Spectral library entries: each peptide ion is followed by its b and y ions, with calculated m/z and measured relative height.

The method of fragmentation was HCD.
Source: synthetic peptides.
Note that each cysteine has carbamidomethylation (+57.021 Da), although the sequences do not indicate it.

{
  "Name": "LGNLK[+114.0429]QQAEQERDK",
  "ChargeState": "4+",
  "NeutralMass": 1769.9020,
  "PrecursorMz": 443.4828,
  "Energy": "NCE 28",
  "peaks": [[147.113, 260, "y(1)"], [171.113, 260, "b(2)"], [285.156, 869, "b(3)"], [320.692, 180, "b(5) 2+"], [338.175, 160, "y(5) 2+"], [398.240, 280, "b(4)"], [402.696, 210, "y(6) 2+"], [418.241, 270, "y(3)"], [438.215, 999, "y(7) 2+"], [458.564, 170, "y(10) 3+"], [496.258, 370, "y(11) 3+"], [502.244, 569, "y(8) 2+"], [534.273, 460, "y(12) 3+"], [547.283, 180, "y(4)"], [553.280, 789, "y(13) 3+"], [566.273, 829, "y(9) 2+"], [640.378, 200, "b(5)"], [675.342, 500, "y(5)"], [687.342, 460, "y(10) 2+"], [743.884, 340, "y(11) 2+"], [804.385, 350, "y(6)"], [875.422, 310, "y(7)"]]
}

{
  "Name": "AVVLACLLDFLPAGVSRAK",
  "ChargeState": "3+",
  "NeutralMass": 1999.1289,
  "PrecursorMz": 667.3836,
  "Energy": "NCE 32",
  "peaks": [[147.113, 50, "y(1)"], [171.113, 350, "b(2)"], [270.181, 310, "b(3)"], [374.251, 20, "y(3)"], [383.265, 40, "b(4)"], [393.235, 200, "y(8) 2+"], [454.302, 20, "b(5)"], [461.283, 80, "y(4)"], [523.311, 30, "y(10) 2+"], [580.825, 20, "y(11) 2+"], [614.333, 20, "b(6)"], [617.373, 120, "y(6)"], [637.367, 50, "y(12) 2+"], [688.410, 100, "y(7)"], [693.909, 60, "y(13) 2+"], [773.924, 160, "y(14) 2+"], [785.463, 999, "y(8)"], [809.443, 250, "y(15) 2+"], [865.985, 180, "y(16) 2+"], [898.547, 150, "y(9)"], [915.519, 140, "y(17) 2+"], [955.528, 20, "b(9)"], [1045.615, 180, "y(10)"], [1102.597, 20, "b(10)"], [1160.642, 230, "y(11)"], [1273.726, 140, "y(12)"], [1386.810, 40, "y(13)"]]
}

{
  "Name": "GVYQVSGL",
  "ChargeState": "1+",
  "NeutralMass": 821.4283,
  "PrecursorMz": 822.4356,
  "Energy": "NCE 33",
  "peaks": [[132.102, 70, "y(1)"], [157.097, 210, "b(2)"], [189.123, 180, "y(2)"], [276.155, 310, "y(3)"], [320.160, 999, "b(3)"], [375.224, 200, "y(4)"], [448.219, 919, "b(4)"], [503.282, 120, "y(5)"], [547.287, 380, "b(5)"], [634.320, 80, "b(6)"]]
}

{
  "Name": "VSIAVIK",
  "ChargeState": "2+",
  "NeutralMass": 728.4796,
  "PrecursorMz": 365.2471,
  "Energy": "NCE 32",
  "peaks": [[147.113, 470, "y(1)"], [187.108, 280, "b(2)"], [260.197, 999, "y(2)"], [300.192, 20, "b(3)"], [359.265, 300, "y(3)"], [371.229, 569, "b(4)"], [430.302, 500, "y(4)"], [543.386, 250, "y(5)"], [630.419, 519, "y(6)"]]
}

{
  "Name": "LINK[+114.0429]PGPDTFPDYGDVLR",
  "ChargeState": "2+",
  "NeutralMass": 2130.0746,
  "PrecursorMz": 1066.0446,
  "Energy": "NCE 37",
  "peaks": [[175.119, 190, "y(1)"], [227.175, 180, "b(2)"], [288.203, 50, "y(2)"], [341.218, 90, "b(3)"], [387.271, 450, "y(3)"], [502.298, 30, "y(4)"], [559.320, 70, "y(5)"], [583.356, 120, "b(4)"], [705.357, 30, "b(12) 2+"], [722.383, 919, "y(6)"], [774.870, 70, "y(14) 2+"], [837.410, 70, "y(7)"], [934.463, 649, "y(8)"], [1081.531, 180, "y(9)"], [1182.579, 450, "y(10)"], [1297.606, 80, "y(11)"], [1394.659, 160, "y(12)"], [1451.680, 200, "y(13)"], [1548.733, 999, "y(14)"]]
}